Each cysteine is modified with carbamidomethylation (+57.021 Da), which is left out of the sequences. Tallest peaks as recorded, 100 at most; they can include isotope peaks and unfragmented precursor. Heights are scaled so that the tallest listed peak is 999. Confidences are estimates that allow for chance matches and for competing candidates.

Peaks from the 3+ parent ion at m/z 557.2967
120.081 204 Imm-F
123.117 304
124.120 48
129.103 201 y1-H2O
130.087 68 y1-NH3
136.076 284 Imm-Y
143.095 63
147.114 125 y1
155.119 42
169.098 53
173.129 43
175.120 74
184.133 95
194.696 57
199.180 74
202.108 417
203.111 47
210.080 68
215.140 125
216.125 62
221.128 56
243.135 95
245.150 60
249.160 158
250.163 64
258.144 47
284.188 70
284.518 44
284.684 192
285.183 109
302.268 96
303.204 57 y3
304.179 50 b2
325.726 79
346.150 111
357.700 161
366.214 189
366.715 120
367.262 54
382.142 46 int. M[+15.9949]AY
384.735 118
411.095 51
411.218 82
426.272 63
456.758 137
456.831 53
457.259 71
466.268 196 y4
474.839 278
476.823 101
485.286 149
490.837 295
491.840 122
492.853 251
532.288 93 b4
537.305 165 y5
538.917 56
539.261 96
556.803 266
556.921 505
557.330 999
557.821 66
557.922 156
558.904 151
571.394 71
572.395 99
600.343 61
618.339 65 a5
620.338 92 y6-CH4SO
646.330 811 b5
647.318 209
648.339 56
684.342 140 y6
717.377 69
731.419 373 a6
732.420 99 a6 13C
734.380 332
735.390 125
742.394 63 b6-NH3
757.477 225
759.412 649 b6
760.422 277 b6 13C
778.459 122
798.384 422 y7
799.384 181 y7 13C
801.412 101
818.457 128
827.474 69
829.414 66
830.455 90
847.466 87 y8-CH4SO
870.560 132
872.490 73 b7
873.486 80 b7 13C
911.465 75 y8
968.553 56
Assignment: FRLDNLLNM[+15.9949]AYGVK
Estimated confidence: confident, 99%
Modifications: oxidation on M9
Elemental formula: C75H120N20O21S
Calculated mass: 1668.8658 Da
Mass error: +1.5 ppm
Intensity explained: 35%
Cleavages seen: 10 of 13
Observed mass: 1668.868 Da
Order not shown by the fragments: F1-R2, L3-D4, G12-V13

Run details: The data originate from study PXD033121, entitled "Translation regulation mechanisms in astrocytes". The sample comes from Mus musculus. Cleavage enzyme: trypsin. The mass spectrometer used was Q Exactive HF, with HCD as the fragmentation method.